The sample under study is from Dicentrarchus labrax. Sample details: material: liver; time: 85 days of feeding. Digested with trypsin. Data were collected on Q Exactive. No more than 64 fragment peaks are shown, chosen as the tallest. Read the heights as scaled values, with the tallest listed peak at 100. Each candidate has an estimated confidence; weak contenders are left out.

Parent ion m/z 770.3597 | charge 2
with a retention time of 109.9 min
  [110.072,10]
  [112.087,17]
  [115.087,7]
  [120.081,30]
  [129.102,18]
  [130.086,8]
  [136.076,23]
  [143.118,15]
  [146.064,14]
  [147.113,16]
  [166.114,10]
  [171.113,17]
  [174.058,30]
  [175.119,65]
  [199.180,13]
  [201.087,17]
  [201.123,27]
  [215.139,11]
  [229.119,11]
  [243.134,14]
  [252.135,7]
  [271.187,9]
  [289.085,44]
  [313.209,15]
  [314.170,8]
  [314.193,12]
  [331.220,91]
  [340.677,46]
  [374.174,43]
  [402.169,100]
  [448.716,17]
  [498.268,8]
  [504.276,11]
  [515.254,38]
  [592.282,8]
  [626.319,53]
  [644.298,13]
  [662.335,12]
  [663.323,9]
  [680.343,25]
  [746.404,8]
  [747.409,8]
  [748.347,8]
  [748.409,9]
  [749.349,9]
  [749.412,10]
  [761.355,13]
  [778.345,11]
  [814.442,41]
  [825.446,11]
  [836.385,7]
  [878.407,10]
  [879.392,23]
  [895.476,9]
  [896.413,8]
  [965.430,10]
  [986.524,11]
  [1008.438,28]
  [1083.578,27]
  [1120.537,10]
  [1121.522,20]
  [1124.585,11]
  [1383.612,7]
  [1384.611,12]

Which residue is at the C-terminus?
It is arginine (R).

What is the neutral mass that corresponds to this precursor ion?
1538.705 Da, i.e. (m/z − 1.00728) × 2.

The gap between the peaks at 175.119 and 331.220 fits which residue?
Peak-to-peak difference 156.101; matches arginine (R), residue mass 156.101.

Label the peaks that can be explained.
175.119	y1+ +R
331.220	y2+ +R
680.343	y5+ +AYD
896.413	y7+ +TD
448.716	y7++
626.319	y10++ +ILE
174.058	b1+ +(ac)-M
289.085	b2+ +D
402.169	b3+ +I
515.254	b4+ +L
644.298	b5+ +E
313.209	y2-H2O+
314.193	y2-NH3+
592.282	y4-NH3+
662.335	y5-H2O+
663.323	y5-NH3+
778.345	y6-NH3+
878.407	y7-H2O+
879.392	y7-NH3+
1008.438	y8-NH3+
1120.537	y9-H2O+
1121.522	y9-NH3+
146.064	a1+
374.174	a3+
761.355	precursor-H2O++
201.123	internal DI-CO
215.139	internal LE-CO
229.119	internal DI
243.134	internal LE
112.087	immonium R-NH3
136.076	immonium Y

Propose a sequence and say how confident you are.
1. (ac)-MDILETDAYDRR [0.99]

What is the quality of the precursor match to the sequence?
Error +0.9 ppm vs. calculated m/z 770.3590.

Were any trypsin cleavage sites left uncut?
Missed cleavages: 1; C-terminal to R11.